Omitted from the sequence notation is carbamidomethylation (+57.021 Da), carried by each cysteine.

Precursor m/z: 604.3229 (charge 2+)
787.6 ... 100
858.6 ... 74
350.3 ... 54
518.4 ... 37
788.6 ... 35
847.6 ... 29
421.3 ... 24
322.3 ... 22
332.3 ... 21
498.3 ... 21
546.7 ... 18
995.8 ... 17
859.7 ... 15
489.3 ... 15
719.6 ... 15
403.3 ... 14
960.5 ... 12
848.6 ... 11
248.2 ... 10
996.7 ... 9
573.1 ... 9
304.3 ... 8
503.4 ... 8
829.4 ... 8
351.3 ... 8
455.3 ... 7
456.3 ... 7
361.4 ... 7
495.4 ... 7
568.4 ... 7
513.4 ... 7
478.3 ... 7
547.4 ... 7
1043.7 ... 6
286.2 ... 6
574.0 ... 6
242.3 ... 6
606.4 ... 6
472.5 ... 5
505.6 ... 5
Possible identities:
  (fo)-SPHAGQLQLTK | 0.45
  S(fo)PHAGQLQLTK | 0.45
The peaks do not settle the modification site.
Protein: Protein timeless (tim, P49021); Organism: Drosophila melanogaster
Peaks accounted for (first sequence): 248.2 -> y2, 322.3 -> a3, 332.3 -> b3-H2O, 350.3 -> b3, 351.3 -> b3 isotope, 361.4 -> y3, 403.3 -> b4-H2O, 421.3 -> b4, 472.5 -> y4-NH3, 478.3 -> b5, 489.3 -> y4 or y9-H2O++, 498.3 -> y9++, 606.4 -> b6, 787.6 -> y7, 788.6 -> y7 isotope, 829.4 -> b8-H2O, 847.6 -> b8, 848.6 -> b8 isotope, 858.6 -> y8, 859.7 -> y8 isotope, 960.5 -> b9, 995.8 -> y9, 996.7 -> y9 isotope, 1043.7 -> b10-H2O

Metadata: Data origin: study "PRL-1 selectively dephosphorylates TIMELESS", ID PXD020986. Material from Drosophila melanogaster was analysed. Sample details: strain: S2; material: cells, immunoprecipitated gel band. Proteins were digested with trypsin. Setup: LTQ Orbitrap Elite, CID. Fragments were measured at unit resolution, so match them within 0.5 m/z.